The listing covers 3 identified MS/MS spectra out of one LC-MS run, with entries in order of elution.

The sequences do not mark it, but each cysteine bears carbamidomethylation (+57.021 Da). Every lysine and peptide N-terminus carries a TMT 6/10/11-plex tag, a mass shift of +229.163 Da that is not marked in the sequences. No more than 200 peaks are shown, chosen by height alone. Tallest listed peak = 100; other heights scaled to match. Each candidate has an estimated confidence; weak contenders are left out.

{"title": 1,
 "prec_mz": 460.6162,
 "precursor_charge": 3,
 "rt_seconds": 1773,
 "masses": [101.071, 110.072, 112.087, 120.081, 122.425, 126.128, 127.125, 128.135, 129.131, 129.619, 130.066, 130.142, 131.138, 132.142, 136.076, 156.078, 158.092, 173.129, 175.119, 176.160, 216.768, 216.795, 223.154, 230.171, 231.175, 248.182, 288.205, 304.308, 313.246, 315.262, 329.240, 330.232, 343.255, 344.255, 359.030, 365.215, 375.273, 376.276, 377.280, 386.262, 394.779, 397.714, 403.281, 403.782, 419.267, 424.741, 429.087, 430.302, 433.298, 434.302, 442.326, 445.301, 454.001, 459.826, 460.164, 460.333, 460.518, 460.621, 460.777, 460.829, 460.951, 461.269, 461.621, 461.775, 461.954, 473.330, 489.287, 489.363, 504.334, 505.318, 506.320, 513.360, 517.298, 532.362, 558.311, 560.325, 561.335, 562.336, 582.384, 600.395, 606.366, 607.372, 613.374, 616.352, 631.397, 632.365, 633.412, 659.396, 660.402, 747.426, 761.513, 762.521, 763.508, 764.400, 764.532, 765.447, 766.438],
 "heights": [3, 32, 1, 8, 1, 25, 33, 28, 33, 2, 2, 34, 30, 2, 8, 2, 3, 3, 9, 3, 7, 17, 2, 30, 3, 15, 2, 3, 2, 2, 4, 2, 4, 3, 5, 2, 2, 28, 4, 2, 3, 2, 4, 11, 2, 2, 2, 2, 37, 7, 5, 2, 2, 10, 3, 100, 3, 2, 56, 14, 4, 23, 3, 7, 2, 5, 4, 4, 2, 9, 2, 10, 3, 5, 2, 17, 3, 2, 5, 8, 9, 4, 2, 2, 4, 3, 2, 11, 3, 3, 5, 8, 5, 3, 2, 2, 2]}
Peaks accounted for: 376.276 [y1 +K], 433.298 [y2 +G], 532.362 [y3 +V], 633.412 [y4 +T], 329.240 [b1 +V], 442.326 [b2 +I], 513.360 [b3 +A], 600.395 [b4 +S], 747.426 [b5 +M[Oxidation]], 517.298 [y8-H2O++], 582.384 [b4-H2O], 230.171 [tag ion], 126.128 [reporter], 127.125 [reporter], 128.135 [reporter], 129.131 [reporter], 130.142 [reporter], 131.138 [reporter], 132.142 [reporter isotope], 231.175 [tag ion isotope], 377.280 [y1 isotope], 434.302 [y2 isotope]
Top hit: VIASM[Oxidation]TVGK
Posterior probability: 99%
Mass error: +0.6 ppm | Backbone bonds with an ion: 8 of 8 | Protein: AP-1 complex subunit beta-1 (Ap1b1, P52303) | Measured neutral mass: 1378.827 Da | Residues the ladder does not order: none

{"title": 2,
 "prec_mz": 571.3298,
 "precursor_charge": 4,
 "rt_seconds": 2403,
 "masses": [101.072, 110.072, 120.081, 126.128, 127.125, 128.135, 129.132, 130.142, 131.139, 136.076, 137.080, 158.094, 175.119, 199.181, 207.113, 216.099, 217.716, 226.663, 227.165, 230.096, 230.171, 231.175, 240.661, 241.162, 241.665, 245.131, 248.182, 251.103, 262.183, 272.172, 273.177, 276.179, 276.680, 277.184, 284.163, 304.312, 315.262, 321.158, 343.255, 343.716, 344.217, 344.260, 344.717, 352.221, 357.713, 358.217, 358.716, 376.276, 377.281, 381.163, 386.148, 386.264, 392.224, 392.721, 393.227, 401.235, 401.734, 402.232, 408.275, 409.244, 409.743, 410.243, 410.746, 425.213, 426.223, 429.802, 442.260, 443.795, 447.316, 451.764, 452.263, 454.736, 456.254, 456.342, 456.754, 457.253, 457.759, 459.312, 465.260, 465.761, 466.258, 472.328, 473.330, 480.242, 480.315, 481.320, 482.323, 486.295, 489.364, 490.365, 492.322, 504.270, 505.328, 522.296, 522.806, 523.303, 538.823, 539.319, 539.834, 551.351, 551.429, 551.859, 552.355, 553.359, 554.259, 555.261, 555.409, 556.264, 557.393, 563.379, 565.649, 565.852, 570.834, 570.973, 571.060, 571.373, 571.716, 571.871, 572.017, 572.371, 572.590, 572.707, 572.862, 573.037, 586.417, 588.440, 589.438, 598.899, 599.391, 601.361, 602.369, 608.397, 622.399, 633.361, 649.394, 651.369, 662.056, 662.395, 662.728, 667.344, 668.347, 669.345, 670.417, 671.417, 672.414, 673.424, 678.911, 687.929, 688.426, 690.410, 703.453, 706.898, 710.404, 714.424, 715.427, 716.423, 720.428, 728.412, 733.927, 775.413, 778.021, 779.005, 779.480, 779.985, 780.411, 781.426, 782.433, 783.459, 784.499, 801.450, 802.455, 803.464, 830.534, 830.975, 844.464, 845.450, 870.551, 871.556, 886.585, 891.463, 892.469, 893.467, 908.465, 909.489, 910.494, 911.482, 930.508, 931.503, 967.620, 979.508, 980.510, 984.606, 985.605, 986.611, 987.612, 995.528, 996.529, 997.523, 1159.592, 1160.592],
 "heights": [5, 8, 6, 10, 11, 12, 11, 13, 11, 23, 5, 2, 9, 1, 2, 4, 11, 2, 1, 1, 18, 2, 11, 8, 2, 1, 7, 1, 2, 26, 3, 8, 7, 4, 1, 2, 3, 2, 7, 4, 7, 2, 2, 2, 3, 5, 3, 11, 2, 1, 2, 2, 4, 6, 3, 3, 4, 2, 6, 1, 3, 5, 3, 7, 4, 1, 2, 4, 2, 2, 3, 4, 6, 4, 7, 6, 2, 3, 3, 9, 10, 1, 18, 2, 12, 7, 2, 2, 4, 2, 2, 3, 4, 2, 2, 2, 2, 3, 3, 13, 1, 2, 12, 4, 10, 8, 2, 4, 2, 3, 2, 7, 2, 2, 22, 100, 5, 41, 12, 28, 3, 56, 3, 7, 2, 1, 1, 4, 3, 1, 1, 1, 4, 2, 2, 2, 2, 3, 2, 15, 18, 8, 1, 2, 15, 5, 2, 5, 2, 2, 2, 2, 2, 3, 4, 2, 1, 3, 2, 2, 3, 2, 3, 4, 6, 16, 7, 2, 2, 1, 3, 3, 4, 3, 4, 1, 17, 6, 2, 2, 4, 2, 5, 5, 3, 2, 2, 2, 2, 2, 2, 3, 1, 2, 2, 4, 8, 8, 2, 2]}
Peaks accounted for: 376.276 [y1 +K], 651.369 [y3 +QM[Oxidation]], 908.465 [y5 +PC], 454.736 [y5++], 633.361 [y6++ +K], 706.898 [y7++ +F], 343.255 [b1 +L], 456.342 [b2 +I], 557.393 [b3 +T], 672.414 [b4 +D], 687.929 [b8++], 844.464 [y5-CH4SO], 601.361 [y6-CH4SO++], 678.911 [b8-H2O++], 315.262 [a1], 101.072 [Imm-Q], 120.081 [Imm-F], 230.171 [tag ion], 126.128 [reporter], 127.125 [reporter], 128.135 [reporter], 129.132 [reporter], 130.142 [reporter], 131.139 [reporter], 231.175 [tag ion isotope], 344.260 [b1 isotope], 377.281 [y1 isotope], 673.424 [b4 isotope], 688.426 [b8++ isotope]
Top hit: LITDPTFKPCQM[Oxidation]K
Posterior probability: 90%
Mass error: +5.2 ppm | Backbone bonds with an ion: 9 of 12 | Protein: Presequence protease, mitochondrial (Pitrm1, A0A0G2K6D5) | Measured neutral mass: 2281.290 Da | Residues the ladder does not order: P5-T6, P9-C10, Q11-M12
Probable second peptide in the scan: IHAYSQLLESYR (3+), giving 175.119 [y1], 480.315 [b2], 551.351 [b3], 554.259 [y4], 667.344 [y5], 714.424 [b4], 801.450 [b5], 995.528 [y8]

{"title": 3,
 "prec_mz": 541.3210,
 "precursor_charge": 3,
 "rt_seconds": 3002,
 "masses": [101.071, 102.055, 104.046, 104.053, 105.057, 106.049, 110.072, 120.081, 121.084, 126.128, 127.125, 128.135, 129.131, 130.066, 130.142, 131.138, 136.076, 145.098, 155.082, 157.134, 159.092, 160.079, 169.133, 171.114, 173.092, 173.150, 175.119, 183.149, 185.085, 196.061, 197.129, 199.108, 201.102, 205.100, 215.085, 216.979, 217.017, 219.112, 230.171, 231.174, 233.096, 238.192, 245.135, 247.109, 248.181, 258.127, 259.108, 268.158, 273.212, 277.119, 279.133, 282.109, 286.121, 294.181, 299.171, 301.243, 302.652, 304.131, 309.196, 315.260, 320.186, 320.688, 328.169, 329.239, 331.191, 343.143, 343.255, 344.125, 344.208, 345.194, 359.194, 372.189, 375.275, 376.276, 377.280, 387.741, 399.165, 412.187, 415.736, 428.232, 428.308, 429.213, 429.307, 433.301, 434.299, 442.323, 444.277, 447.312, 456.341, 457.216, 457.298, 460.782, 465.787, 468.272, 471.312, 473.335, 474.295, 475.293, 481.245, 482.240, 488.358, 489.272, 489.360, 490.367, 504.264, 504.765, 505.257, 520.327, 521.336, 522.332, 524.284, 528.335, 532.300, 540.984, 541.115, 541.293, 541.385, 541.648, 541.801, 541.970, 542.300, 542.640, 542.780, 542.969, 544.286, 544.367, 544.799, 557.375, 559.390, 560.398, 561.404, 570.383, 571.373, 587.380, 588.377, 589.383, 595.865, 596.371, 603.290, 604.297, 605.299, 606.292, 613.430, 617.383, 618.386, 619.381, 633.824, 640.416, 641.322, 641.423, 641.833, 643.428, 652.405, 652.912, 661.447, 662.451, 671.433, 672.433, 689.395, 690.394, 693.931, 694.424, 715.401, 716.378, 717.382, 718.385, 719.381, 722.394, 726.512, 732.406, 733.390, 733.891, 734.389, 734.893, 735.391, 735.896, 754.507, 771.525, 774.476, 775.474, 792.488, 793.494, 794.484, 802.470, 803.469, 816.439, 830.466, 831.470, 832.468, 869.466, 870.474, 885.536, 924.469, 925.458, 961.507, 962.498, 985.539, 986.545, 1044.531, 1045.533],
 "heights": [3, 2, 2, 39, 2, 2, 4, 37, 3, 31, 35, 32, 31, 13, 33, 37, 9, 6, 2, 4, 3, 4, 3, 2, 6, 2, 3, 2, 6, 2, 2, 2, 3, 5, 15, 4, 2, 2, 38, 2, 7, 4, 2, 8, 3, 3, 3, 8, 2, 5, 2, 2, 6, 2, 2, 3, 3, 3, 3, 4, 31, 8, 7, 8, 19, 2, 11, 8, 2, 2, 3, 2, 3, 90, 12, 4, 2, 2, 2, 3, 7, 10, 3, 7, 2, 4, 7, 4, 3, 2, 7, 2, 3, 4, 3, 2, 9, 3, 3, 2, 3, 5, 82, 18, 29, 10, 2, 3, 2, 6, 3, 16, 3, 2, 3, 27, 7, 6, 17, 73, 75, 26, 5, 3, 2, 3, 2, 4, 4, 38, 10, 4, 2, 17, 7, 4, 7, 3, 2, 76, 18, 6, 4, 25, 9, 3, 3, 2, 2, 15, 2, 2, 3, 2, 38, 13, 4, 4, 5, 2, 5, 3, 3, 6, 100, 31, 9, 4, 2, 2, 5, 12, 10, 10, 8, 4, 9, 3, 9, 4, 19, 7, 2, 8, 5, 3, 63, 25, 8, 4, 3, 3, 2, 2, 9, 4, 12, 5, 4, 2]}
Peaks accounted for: 376.276 [y1 +K], 489.360 [y2 +I], 560.398 [y3 +A], 661.447 [y4 +T], 792.488 [y5 +M], 329.239 [b1 +V], 489.272 [b2 +C], 604.297 [b3 +D], 717.382 [b4 +L], 830.466 [b5 +I], 961.507 [b6 +M], 774.476 [y5-H2O], 387.741 [y5-H2O++], 301.243 [a1], 802.470 [a5], 145.098 [TA-CO internal], 155.082 [TA-H2O internal], 173.092 [TA internal], 205.100 [MT-CO internal], 215.085 [MT-H2O internal], 233.096 [MT internal], 286.121 [MTA-H2O internal], 304.131 [MTA internal], 104.053 [Imm-M], 230.171 [tag ion], 126.128 [reporter], 127.125 [reporter], 128.135 [reporter], 129.131 [reporter], 130.142 [reporter], 131.138 [reporter], 105.057 [Imm-M isotope], 231.174 [tag ion isotope], 377.280 [y1 isotope], 490.367 [y2 isotope], 561.404 [y3 isotope], 605.299 [b3 isotope], 662.451 [y4 isotope], 718.385 [b4 isotope], 775.474 [y5-H2O isotope], 793.494 [y5 isotope], 803.469 [a5 isotope], 831.470 [b5 isotope], 832.468 [b5 2nd isotope]
Top hit: VCDLIMTAIK
Posterior probability: 99%
Mass error: +3.9 ppm | Backbone bonds with an ion: 9 of 9 | Measured neutral mass: 1620.941 Da | Residues the ladder does not order: none

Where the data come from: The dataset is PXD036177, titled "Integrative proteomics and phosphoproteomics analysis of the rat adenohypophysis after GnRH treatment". Derived from Rattus norvegicus. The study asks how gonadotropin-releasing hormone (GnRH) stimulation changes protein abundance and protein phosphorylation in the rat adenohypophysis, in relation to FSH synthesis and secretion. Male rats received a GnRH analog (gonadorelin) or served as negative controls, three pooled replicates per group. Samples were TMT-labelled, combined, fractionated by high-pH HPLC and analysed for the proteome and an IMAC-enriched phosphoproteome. Sample details: material: adenohypophysis; multiplexed conditions: negative control and GnRH (gonadorelin) treated. The sample was digested using trypsin. Which instrument and fragmentation? Q Exactive HF and HCD.